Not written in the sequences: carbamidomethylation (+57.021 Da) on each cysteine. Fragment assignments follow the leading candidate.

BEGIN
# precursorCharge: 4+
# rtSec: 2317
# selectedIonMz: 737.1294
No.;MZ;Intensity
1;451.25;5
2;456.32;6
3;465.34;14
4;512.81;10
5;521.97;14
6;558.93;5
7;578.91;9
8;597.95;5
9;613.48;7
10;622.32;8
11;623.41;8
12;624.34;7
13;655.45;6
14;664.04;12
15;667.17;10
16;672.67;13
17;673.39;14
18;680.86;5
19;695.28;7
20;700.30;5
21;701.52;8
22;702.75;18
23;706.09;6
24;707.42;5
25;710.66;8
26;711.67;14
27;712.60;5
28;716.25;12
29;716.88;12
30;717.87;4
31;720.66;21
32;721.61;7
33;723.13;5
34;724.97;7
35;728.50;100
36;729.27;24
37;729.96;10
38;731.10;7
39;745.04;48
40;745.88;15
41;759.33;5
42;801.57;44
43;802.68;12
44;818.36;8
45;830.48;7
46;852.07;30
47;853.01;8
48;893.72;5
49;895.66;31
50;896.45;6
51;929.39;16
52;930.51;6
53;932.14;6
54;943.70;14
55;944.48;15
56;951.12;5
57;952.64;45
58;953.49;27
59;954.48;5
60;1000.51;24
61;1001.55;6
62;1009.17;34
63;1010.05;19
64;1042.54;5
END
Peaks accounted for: y14++ 745.04, y15++ +I 801.57, y16++ +T 852.07, y17++ +S 895.66, y18++ +N 952.64, y19++ +I 1009.17, b7 759.33, b8 +A 830.48, b9 +V 929.39, b9++ 465.34, b10 +I 1042.54, b10++ 521.97, b11++ +N 578.91, b9 iso1 930.51
Candidate: TKELGTEAVINSTIGALMDDHGDLVAFK
Confidence in the match: 90%
Modifications: none
Chemical formula: C128H209N33O44S
Matched intensity: 35%
Cleavages seen: 8 of 27
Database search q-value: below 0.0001
Neutral mass: 2944.488 Da

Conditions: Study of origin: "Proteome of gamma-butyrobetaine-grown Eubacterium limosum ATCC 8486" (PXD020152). Species sampled: Eubacterium limosum. Conditions of this sample: strain: ATCC 8486; genome: CP019962.1; material: cells; treatment: gamma-butyrobetaine as growth substrate; dose: 50 mM; medium: defined anaerobic low salt medium. For digestion, trypsin was used. These spectra were measured on Orbitrap Fusion. Expect fragment mass errors of up to 0.5 m/z.